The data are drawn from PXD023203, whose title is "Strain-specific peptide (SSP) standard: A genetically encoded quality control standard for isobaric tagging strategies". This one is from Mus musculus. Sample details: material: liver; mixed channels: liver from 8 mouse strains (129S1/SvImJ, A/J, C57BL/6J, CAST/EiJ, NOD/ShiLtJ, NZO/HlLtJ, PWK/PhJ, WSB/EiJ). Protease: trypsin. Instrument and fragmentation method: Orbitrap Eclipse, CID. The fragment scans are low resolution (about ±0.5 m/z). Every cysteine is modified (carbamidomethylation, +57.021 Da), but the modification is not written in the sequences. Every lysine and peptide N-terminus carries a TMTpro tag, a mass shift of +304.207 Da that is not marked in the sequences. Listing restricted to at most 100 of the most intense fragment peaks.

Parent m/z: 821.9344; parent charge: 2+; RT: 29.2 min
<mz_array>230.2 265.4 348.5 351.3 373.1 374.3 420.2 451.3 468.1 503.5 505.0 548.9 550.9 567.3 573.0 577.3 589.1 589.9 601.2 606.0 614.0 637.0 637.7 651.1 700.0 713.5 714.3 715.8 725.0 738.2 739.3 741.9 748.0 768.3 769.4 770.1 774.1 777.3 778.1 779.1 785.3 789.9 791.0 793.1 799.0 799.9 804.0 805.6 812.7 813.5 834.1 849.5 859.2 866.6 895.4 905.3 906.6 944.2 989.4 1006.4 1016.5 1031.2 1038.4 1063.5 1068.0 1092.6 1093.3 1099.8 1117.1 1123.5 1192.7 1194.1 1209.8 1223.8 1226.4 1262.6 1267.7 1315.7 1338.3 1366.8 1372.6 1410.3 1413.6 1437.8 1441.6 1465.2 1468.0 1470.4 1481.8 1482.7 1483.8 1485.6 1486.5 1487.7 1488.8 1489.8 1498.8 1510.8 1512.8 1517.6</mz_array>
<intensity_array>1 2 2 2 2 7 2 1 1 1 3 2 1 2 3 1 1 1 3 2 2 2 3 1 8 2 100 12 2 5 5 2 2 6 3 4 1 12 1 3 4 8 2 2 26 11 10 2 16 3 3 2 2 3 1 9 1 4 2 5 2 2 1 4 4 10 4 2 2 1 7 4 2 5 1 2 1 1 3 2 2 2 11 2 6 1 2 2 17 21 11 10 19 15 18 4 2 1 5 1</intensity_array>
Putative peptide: S(fo)MPEQTGEK - 40%
Assigned peaks:
  738.2 y4
  777.3 b4
  778.1 b4 M+1
  812.7 precursor-H2O²⁺
  849.5 y5-NH3
  866.6 y5
  905.3 b5
  1006.4 b6
  1063.5 b7
  1092.6 y7
  1192.7 b8